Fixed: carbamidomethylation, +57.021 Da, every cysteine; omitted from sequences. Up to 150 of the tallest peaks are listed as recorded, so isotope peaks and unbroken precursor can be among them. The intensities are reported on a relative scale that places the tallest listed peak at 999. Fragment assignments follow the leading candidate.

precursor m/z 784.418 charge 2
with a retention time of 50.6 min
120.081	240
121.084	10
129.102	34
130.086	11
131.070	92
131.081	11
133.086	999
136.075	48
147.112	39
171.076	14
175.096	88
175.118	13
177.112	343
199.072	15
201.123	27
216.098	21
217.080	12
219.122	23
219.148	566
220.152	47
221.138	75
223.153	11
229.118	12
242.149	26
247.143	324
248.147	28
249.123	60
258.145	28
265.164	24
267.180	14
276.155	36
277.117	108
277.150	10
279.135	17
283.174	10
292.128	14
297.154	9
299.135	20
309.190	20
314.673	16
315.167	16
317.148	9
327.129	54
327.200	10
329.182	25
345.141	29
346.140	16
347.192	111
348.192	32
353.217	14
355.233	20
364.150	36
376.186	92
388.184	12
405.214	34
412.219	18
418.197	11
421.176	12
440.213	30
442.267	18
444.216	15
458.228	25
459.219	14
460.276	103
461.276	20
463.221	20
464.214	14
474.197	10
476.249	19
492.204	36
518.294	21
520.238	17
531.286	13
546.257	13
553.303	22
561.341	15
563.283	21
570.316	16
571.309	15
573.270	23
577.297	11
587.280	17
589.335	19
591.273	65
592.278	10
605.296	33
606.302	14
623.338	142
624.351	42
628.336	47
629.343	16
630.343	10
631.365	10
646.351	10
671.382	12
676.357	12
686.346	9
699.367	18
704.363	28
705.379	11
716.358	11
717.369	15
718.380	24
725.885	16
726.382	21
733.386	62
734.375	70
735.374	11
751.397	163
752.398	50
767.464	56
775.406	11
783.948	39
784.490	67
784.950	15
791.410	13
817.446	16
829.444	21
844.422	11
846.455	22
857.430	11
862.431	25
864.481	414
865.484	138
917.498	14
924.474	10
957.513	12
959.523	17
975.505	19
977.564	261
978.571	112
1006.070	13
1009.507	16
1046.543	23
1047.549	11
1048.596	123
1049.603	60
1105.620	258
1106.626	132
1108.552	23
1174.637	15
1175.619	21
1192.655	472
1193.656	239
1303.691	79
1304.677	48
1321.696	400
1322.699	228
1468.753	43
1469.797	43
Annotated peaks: 147.112 is y1+, 276.155 is y2+, 347.192 is y3+, 460.276 is y4+, 623.338 is y5+, 751.397 is y6+, 864.481 is y7+, 977.564 is y8+, 1048.596 is y9+, 1105.620 is y10+, 1192.655 is y11+, 1321.696 is y12+, 1468.753 is y13+, 247.143 is b2+, 376.186 is b3+, 463.221 is b4+, 520.238 is b5+, 591.273 is b6+, 704.363 is b7+, 817.446 is b8+, 129.102 is y1-H2O+, 130.086 is y1-NH3+, 258.145 is y2-H2O+, 329.182 is y3-H2O+, 442.267 is y4-H2O+, 733.386 is y6-H2O+, 734.375 is y6-NH3+, 1174.637 is y11-H2O+, 1175.619 is y11-NH3+, 1303.691 is y12-H2O+, 1304.677 is y12-NH3+, 725.885 is y13-H2O++, 573.270 is b6-H2O+, 686.346 is b7-H2O+, 219.148 is a2+, 563.283 is a6+, 199.072 is int. ES-H2O, 216.098 is int. SGA, 217.080 is int. ES, 242.149 is int. LQ, 249.123 is int. FE-CO, 277.117 is int. FE, 292.128 is int. QY, 345.141 is int. ESGA, 346.140 is int. FES-H2O, 348.192 is int. YLA, 355.233 is int. ILQ, 364.150 is int. FES, 405.214 is int. LQY, 476.249 is int. QYLA, 518.294 is int. ILQY, 120.081 is imm. F, 136.075 is imm. Y, 121.084 is imm. F iso1, 220.152 is a2+ iso1, 248.147 is b2+ iso1, 461.276 is y4+ iso1, 592.278 is b6+ iso1, 726.382 is y13-H2O++ iso1, 735.374 is y6-NH3+ iso1, 752.398 is y6+ iso1, 865.484 is y7+ iso1, 978.571 is y8+ iso1, 1049.603 is y9+ iso1, 1106.626 is y10+ iso1, 1193.656 is y11+ iso1, 1322.699 is y12+ iso1
Shortlist:
  VFESGAILQYLAEK, very strong, 99%
PTMs: none
Formula: C73H114N16O22
Calculated mass: 1566.8294 Da
Bonds covered: 13 of 13
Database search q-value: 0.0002
Order not shown by the fragments: none

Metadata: The digesting enzyme was trypsin. The mass spectrometer used was LTQ Orbitrap Elite, with HCD as the fragmentation method.